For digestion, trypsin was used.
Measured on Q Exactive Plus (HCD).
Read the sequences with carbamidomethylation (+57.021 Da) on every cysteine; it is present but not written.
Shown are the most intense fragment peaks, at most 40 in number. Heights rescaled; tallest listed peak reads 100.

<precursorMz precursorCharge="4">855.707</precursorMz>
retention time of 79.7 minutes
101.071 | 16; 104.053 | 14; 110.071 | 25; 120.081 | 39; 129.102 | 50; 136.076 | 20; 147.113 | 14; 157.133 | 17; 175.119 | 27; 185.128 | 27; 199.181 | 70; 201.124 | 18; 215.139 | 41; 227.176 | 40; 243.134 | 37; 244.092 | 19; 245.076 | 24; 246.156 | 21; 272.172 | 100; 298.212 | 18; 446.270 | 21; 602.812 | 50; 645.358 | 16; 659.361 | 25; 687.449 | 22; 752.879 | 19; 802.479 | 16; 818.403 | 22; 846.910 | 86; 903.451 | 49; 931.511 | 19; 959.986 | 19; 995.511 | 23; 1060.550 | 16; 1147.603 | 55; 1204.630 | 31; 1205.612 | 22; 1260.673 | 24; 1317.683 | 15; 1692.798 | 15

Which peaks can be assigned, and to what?
101.071 immonium Q | 104.053 immonium M | 136.076 immonium Y | 157.133 int. IA-CO | 175.119 y1 | 185.128 int. IA | 199.181 a2 | 201.124 int. SL | 215.139 int. LT | 227.176 b2 | 243.134 int. EL | 244.092 int. QD | 245.076 int. DE | 246.156 y2 | 298.212 int. IIA | 446.270 y4 | 602.812 b10²⁺ | 659.361 b11²⁺ | 687.449 y6 | 752.879 y13²⁺ | 802.479 y7 | 818.403 y14²⁺ | 846.910 y15²⁺ | 903.451 y16²⁺ | 931.511 y8 | 959.986 y17²⁺ | 995.511 y18²⁺ | 1060.550 y9 | 1147.603 y10 | 1204.630 b10 | 1260.673 y11 | 1317.683 b11 | 1692.798 y15

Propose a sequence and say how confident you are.
ILQDYKSLQDIIAILGMDELSEEDKLTVAR 99%

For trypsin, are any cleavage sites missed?
2 found, after K6 and K25.

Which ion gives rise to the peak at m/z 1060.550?
m/z 1060.550 is labelled y9, which refers to the last 9 residues (EEDKLTVAR), charge 1+.